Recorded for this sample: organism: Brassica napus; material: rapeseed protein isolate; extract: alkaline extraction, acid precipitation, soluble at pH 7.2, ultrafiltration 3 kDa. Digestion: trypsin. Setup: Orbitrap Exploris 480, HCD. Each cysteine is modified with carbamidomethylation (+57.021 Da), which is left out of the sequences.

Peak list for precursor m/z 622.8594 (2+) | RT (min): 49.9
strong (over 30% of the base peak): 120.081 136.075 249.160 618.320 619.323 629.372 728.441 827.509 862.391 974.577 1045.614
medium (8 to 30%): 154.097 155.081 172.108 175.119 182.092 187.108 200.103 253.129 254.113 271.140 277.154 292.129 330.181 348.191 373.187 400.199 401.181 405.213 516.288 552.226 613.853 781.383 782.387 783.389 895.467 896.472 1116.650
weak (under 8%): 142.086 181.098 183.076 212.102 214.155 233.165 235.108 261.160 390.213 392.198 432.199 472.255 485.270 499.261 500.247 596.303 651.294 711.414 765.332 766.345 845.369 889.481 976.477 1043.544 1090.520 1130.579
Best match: QAAFVVINNLR [99%]
Modified residues: none; Formula: C56H93N17O15; Calculated mass: 1243.7037 Da; Precursor mass error: +0.4 ppm; Intensity explained: 53%; Backbone bonds with an ion: 8 of 10; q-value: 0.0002; Neutral mass: 1243.704 Da; Residues the ladder does not order: N8-L10
Fragment assignments: 120.08 = Imm-F, 172.11 = a2, 175.12 = y1, 182.09 = b2-H2O, 183.08 = b2-NH3, 200.10 = b2, 253.13 = b3-H2O, 254.11 = b3-NH3, 271.14 = b3, 400.20 = b4-H2O, 401.18 = b4-NH3, 499.26 = b5-H2O, 500.25 = b5-NH3, 516.29 = y4, 613.85 = precursor-H2O(2+), 629.37 = y5, 711.41 = b7-H2O, 728.44 = y6, 827.51 = y7, 974.58 = y8, 1045.61 = y9, 1116.65 = y10